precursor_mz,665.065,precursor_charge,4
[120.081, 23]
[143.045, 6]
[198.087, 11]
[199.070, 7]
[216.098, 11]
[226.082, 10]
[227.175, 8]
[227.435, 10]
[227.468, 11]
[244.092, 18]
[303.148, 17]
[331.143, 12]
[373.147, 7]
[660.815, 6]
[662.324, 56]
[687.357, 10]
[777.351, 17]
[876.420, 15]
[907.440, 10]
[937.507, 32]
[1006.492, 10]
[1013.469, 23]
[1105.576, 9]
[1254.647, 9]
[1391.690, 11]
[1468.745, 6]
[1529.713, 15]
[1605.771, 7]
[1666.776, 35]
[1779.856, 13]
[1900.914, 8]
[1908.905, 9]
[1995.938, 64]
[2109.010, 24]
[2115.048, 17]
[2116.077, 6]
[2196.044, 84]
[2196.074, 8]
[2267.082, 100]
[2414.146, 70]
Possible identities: unidentified
Observed mass: 2656.231 Da

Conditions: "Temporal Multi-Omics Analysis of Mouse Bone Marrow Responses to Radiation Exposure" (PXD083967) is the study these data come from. Organism: Mus musculus. The protease here was trypsin.